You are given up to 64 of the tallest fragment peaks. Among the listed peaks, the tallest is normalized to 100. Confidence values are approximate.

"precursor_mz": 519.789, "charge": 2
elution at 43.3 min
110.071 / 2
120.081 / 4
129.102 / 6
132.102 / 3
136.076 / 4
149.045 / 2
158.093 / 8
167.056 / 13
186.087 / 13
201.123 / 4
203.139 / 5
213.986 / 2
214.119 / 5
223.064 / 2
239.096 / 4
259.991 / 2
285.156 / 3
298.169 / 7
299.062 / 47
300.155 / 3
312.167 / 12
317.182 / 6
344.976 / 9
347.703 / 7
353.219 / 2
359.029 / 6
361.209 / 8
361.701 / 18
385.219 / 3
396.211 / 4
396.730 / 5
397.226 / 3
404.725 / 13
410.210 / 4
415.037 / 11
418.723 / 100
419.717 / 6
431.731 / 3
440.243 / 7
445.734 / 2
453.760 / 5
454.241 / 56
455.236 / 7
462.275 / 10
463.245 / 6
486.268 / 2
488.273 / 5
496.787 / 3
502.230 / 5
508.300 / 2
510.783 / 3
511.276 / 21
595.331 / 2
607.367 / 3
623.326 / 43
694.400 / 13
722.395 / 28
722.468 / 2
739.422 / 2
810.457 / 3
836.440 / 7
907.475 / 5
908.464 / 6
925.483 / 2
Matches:
1. DLRTHVNAI (99%)
PTMs: none
Theoretical neutral mass: 1037.5618 Da
Backbone bonds with an ion: 8 of 8
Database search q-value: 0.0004
Protein match: Actin filament-associated protein 1-like 1 (AFAP1L1, Q8TED9)
Location: 453-461
Observed mass: 1037.563 Da
Order not shown by the fragments: none
Peak annotations: 110.07 -> imm H, 132.10 -> y1, 158.09 -> NA-CO internal, 186.09 -> NA internal, 201.12 -> a2, 203.14 -> y2, 214.12 -> VN internal, 285.16 -> VNA internal, 300.16 -> y3-NH3, 312.17 -> b5 2+, 317.18 -> y3, 361.70 -> b6 2+, 385.22 -> b3, 396.73 -> y7-H2O 2+, 410.21 -> b7-NH3 2+, 418.72 -> b7 2+, 453.76 -> y8-NH3 2+, 454.24 -> b8 2+, 462.28 -> y8 2+, 486.27 -> b4, 508.30 -> LRTH internal, 510.78 -> p-H2O 2+, 511.28 -> p-NH3 2+, 595.33 -> a5, 623.33 -> b5, 694.40 -> a6, 722.40 -> b6, 810.46 -> y7, 836.44 -> b7, 907.48 -> b8

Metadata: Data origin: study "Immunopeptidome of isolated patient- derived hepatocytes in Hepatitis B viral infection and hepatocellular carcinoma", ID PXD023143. Taxonomy: Homo sapiens. Sample details: extract: HLA-I bound peptides (immunoprecipitation). Digestion protocol: none (no protease). Mass spectrometer Orbitrap Fusion Lumos, fragmentation HCD.